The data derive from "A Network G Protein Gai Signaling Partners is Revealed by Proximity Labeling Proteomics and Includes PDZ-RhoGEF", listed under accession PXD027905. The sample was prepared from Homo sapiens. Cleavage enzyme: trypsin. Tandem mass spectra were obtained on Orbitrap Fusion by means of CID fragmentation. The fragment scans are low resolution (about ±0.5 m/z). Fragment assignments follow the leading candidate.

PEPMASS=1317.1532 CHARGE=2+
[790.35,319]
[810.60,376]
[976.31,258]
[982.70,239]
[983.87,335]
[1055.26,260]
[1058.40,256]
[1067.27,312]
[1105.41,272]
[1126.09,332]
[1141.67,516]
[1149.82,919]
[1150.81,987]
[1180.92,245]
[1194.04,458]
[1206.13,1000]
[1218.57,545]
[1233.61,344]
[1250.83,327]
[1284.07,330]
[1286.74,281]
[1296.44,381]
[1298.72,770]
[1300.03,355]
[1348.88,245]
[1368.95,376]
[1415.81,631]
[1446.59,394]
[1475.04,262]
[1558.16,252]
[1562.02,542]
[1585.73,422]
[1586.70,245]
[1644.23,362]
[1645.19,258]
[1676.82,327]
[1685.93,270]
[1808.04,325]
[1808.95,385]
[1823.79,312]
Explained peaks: y6 at 790.35, y8 +AD at 976.31, y9 +E at 1105.41, y10 +I at 1218.57, y12 +LD at 1446.59, y13 +D at 1562.02, y14 +D at 1676.82, y15 +F at 1823.79, b6 at 810.60, b11 at 1415.81
Call: (tmt)-TPLVAVFDDLDIEADEEDELR - 0.90
Modifications: a TMT 6/10/11-plex tag on the N-terminus
Error: -1.5 ppm
Explained intensity: 25%
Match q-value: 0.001
Taxon: Homo sapiens